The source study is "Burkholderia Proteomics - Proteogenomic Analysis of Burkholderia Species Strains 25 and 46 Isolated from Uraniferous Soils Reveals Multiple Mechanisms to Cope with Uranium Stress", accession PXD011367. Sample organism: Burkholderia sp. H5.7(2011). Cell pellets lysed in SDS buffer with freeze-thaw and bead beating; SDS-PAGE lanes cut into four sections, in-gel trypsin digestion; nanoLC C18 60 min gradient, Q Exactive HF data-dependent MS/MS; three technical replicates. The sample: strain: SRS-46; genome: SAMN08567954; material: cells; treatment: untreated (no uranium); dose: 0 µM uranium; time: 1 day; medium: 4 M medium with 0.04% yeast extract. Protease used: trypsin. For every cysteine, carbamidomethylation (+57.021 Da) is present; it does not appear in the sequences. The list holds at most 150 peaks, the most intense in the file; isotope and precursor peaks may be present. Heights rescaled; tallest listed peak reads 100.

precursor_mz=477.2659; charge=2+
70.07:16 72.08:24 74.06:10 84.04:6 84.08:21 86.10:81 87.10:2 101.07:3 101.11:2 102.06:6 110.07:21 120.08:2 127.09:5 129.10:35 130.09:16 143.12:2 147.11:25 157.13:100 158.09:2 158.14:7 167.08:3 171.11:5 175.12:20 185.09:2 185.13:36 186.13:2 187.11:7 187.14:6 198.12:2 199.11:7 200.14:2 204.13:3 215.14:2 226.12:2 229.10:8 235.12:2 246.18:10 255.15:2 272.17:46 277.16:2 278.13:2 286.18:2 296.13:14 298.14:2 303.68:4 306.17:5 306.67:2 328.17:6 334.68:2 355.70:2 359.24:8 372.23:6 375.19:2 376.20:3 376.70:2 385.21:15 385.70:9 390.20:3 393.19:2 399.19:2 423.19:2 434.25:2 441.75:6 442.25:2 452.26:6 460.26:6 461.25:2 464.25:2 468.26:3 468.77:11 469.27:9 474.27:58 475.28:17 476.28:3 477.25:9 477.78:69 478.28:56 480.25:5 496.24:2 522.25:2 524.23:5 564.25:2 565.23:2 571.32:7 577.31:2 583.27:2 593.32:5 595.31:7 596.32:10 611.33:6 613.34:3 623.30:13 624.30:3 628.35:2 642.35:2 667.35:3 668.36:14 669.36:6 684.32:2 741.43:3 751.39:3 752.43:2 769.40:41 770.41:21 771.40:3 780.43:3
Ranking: {"ALTGHPMVK": "high"}
Modifications: none | Formula: C42H72N12O11S | Calculated monoisotopic mass: 952.5164 Da | Backbone bonds with an ion: 8 of 8 | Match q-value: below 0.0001 | Precursor neutral mass: 952.517 Da
Peaks accounted for: 70.07 [imm(P)], 72.08 [imm(V)], 74.06 [imm(T)], 84.08 [imm(K-NH3)], 86.10 [imm(L/I)], 87.10 [imm(L/I) M+1], 101.11 [imm(K)], 110.07 [imm(H)], 129.10 [y1-H2O], 130.09 [y1-NH3], 147.11 [y1], 157.13 [a2], 158.14 [a2 M+1], 185.13 [b2], 186.13 [b2 M+1], 187.14 [int(LT-CO)], 215.14 [int(LT)], 229.10 [int(PM)], 235.12 [int(HP)], 246.18 [y2], 278.13 [int(TGH-H2O)], 286.18 [b3], 296.13 [int(TGH)], 306.17 [y5++], 306.67 [y5++ M+1], 328.17 [int(PMV)], 334.68 [y6++], 376.20 [y7-H2O++], 376.70 [y7-H2O++ M+1], 385.21 [y7++], 393.19 [int(TGHP)], 441.75 [y8++], 442.25 [y8++ M+1], 452.26 [a5], 468.26 [precursor-H2O++], 474.27 [y4], 475.28 [y4 M+1], 480.25 [b5], 577.31 [b6], 611.33 [y5], 668.36 [y6], 669.36 [y6 M+1], 751.39 [y7-H2O], 769.40 [y7], 770.41 [y7 M+1]